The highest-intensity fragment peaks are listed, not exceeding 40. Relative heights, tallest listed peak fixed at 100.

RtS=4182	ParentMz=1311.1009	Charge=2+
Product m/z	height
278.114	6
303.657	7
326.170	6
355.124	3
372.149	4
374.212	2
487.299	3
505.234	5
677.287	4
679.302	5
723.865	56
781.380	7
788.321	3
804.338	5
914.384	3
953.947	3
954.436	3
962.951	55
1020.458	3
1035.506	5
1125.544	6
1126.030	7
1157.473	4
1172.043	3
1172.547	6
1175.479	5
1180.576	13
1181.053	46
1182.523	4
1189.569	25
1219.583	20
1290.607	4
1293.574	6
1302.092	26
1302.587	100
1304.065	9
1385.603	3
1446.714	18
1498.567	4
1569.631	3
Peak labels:
y3 +AQR 374.212
y4 +L 487.299
y8 1035.506
y10 +PS 1219.583
y12 +AR 1446.714
y12^2 723.865
y13^2 +D 781.380
y16^2 +FSE 962.951
y17^2 +D 1020.458
y19^2 +PI 1125.544
y20^2 +Q 1189.569
b3 +QDQ 372.149
b10 1175.479
y16-H2O^2 953.947
y16-NH3^2 954.436
y20-H2O^2 1180.576
y20-NH3^2 1181.053
b3-NH3 355.124
b6-H2O 679.302
b8-NH3 914.384
b10-H2O 1157.473
b12-NH3 1385.603
parent-H2O^2 1302.092
parent-NH3^2 1302.587
internal PID 326.170
Putative peptide: QDQPIDFSEDARPSPC[Carbamidomethyl]YQLAQR
Probability correct: 0.90
Chemical formula: C111H169N33O39S
Calculated mass: 2620.1976 Da
Intensity explained: 85%
Bonds covered: 10 of 21
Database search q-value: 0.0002
Protein match: Large ribosomal subunit protein mL38 (MRPL38, Q96DV4)
Residues: 275-296
Organism: Homo sapiens
Order not fixed by the main ion series: Q1-D2, P4-I5, F7-E9, A11-R12, P13-S14, P15-Q18, A20-R22

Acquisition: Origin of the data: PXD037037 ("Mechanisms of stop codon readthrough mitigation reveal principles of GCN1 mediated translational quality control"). Species in the dataset: Caenorhabditis elegans and Homo sapiens. Enzyme: trypsin. The mass spectrometer used was Q Exactive HF, with HCD as the fragmentation method.